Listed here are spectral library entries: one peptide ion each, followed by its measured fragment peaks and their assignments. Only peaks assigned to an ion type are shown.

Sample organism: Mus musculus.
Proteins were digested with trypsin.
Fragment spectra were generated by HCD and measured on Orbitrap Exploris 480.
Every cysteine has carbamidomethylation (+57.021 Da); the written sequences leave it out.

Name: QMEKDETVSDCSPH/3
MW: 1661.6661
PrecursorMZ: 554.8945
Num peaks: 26
110.071 21 imm(H)
133.043 7 imm(C(cam))
156.077 45 y1
175.071 5 int SD-CO
203.067 6 int SD
232.112 5 a2
235.119 36 y2-H2O
242.096 7 b2-H2O
243.079 7 b2-NH3
253.129 100 y2
307.634 4 b5-H2O++
340.161 13 y3
355.163 4 int EKD-H2O
371.139 6 b3-H2O
373.174 4 int EKD
422.676 9 b7-H2O++
423.171 4 b7-NH3++
500.192 30 y4
614.261 6 b5-H2O
702.250 78 y6
743.296 5 b6-H2O
744.288 12 b6-NH3
801.318 15 y7
844.347 8 b7-H2O
845.333 12 b7-NH3
862.364 5 b7
Assignment confidence: near certain

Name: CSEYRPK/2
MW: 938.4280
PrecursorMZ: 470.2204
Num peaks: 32
112.087 9 imm(R-NH3)
129.102 41 y1-H2O
130.086 10 y1-NH3
133.043 97 a1
136.075 14 imm(Y)
147.113 18 y1
189.087 7 int SE-CO
217.082 6 int SE
220.074 45 a2
226.154 8 y2-H2O
230.059 9 b2-H2O
244.165 25 y2
248.070 22 b2
320.172 10 int YR
337.683 9 y5-H2O++
359.102 15 b3-H2O
377.113 9 b3
390.206 6 y6++
397.168 8 b6++
400.266 24 y3
449.213 13 int EYR
461.216 19 parent-H2O++
461.710 24 parent-NH3++
536.247 10 int SEYR
546.305 9 y4-NH3
563.329 93 y4
674.358 22 y5-H2O
692.372 92 y5
696.271 9 b5
761.393 11 y6-H2O
762.381 12 y6-NH3
779.403 100 y6
Assignment confidence: near certain

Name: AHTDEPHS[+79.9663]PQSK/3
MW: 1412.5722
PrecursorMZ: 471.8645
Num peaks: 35
110.071 94 imm(H)
129.102 87 y1-H2O
130.086 25 y1-NH3
147.112 39 y1
181.109 39 a2
189.087 7 int TD-CO
198.123 8 int PQ-CO
207.124 9 int PH-CO
209.103 100 b2
216.134 12 y2-H2O
217.082 17 int TD
226.120 10 int PQ
234.145 29 y2
235.120 19 int PH
239.115 10 int HT
346.122 7 int TDE
381.698 14 y7-H3PO4++
382.160 11 y6++
385.663 8 b7-H2O++
402.118 7 int PHS[+79.9663]
407.166 12 b4-H2O
425.179 10 b4
429.183 7 b8-H3PO4++
430.687 21 y7++
439.208 10 parent-H3PO4+++
448.184 16 y11+++
459.255 36 y4
483.183 7 int HTDE
486.205 9 y8-H2O++
528.280 21 y5-H3PO4
536.213 12 b5-H2O
626.257 8 y5
665.337 14 y6-H3PO4
762.389 9 y7-H3PO4
860.367 9 y7
Assignment confidence: near certain

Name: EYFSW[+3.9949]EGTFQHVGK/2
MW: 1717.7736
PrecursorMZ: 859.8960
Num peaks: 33
110.071 13 imm(H)
120.081 100 imm(F)
129.102 49 y1-H2O
136.075 28 imm(Y)
147.113 9 y1
204.134 34 y2
207.112 11 int FS-CO
209.139 7 int HV-CO
217.098 6 int FS-H2O
235.107 20 int FS
237.134 12 int HV
265.118 90 a2
275.102 16 b2-H2O
278.113 14 int SW[+3.9949]
293.113 58 b2
303.202 18 y3
422.174 11 b3-H2O
425.182 7 int FSW[+3.9949]
440.185 9 b3
440.265 38 y4
509.202 9 b4-H2O
551.296 8 y5-NH3
568.321 11 y5
715.389 13 y6
816.435 9 y7
873.460 42 y8
984.488 14 y9-H2O
1002.498 27 y9
1175.550 10 y10-NH3
1192.576 12 y10
1262.579 6 y11-NH3
1279.607 24 y11
1426.671 11 y12
Assignment confidence: very likely

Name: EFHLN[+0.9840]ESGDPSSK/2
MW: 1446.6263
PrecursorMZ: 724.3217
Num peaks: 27
110.071 51 imm(H)
129.102 23 y1-H2O
130.087 7 y1-NH3
147.113 18 y1
216.136 5 y2-H2O
223.155 14 int HL-CO
234.145 23 y2
249.125 5 a2
251.150 20 int HL
254.115 6 int PSS-H2O
272.125 4 int PSS
321.177 11 y3
366.178 5 int HLN[+0.9840]
396.166 29 b3-H2O
400.222 8 y4-H2O
414.177 62 b3
418.229 100 y4
509.246 8 b4-H2O
527.262 13 b4
642.294 6 b5
677.310 10 y7
754.300 18 b6-NH3
806.356 10 y8
921.381 33 y9
1012.401 14 b9-H2O
1030.412 18 b9
1034.465 19 y10
Assignment confidence: near certain